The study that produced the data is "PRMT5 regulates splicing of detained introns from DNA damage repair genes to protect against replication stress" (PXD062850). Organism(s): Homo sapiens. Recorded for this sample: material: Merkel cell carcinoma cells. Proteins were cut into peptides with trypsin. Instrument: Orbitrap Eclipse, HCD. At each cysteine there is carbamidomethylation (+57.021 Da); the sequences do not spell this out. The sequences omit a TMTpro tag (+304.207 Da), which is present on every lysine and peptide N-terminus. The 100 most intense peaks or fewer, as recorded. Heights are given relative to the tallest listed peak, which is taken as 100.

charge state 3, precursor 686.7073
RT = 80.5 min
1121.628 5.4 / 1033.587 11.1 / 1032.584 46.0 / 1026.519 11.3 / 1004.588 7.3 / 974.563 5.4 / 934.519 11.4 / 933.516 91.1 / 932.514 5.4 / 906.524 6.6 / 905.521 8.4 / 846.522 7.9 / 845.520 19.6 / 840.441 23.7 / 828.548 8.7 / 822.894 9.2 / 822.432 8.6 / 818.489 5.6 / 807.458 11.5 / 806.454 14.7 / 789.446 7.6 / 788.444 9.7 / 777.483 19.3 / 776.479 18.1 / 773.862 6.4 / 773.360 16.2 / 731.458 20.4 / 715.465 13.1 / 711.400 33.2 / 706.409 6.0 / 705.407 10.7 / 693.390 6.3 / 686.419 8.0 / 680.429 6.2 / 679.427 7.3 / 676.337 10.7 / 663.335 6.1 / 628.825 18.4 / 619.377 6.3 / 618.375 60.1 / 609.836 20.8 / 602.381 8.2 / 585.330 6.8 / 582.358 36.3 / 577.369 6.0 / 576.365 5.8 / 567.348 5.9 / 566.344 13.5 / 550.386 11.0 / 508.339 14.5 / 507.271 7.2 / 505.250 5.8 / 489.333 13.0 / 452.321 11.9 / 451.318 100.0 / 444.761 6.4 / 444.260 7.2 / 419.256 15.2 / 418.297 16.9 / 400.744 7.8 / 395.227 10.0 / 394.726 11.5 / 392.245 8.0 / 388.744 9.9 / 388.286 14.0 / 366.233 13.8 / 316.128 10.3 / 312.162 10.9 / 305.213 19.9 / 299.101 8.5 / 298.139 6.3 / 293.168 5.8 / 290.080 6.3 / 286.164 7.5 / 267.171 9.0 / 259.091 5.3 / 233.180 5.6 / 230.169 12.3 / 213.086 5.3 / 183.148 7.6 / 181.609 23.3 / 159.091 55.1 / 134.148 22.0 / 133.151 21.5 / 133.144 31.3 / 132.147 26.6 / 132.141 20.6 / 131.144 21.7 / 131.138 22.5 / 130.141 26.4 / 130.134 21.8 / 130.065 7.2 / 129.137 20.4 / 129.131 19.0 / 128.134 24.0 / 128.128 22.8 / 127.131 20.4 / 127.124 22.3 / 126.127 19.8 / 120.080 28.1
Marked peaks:
m/z 451.318: y1 +K
m/z 582.358: y2 +M
m/z 711.400: y3 +E
m/z 840.441: y4 +E
m/z 1026.519: y5 +W
m/z 418.297: b1 +L
m/z 489.333: b2 +A
m/z 618.375: b3 +E
m/z 731.458: b4 +I
m/z 818.489: b5 +S
m/z 933.516: b6 +D
m/z 1032.584: b7 +V
m/z 693.390: y3-H2O
m/z 822.432: y4-H2O
m/z 505.250: y5-NH3(2+)
m/z 905.521: a6
m/z 1004.588: a7
m/z 259.091: EE internal
m/z 316.128: WE internal
m/z 159.091: imm W
m/z 305.213: intact tag
m/z 126.127: reporter ion
m/z 127.124: reporter ion
m/z 127.131: reporter ion
m/z 128.128: reporter ion
m/z 128.134: reporter ion
m/z 129.131: reporter ion
m/z 129.137: reporter ion
m/z 130.134: reporter ion
m/z 130.141: reporter ion
m/z 131.138: reporter ion
m/z 131.144: reporter ion
m/z 132.141: reporter ion
m/z 132.147: reporter ion
m/z 133.144: reporter ion
m/z 133.151: reporter ion
m/z 134.148: reporter ion
m/z 452.321: y1 isotope
m/z 619.377: b3 isotope
m/z 906.524: a6 isotope
m/z 934.519: b6 isotope
m/z 1033.587: b7 isotope
Top hit: LAEISDVWEEMK
Chance of being right: 0.99
PTMs: only the fixed ones | Calculated mass: 2057.1000 Da | Precursor mass error: +0.0 ppm | Bond coverage: 11 of 11 | Source protein: Spectrin beta chain, non-erythrocytic 1 (SPTBN1, Q01082) | Location: 1037-1048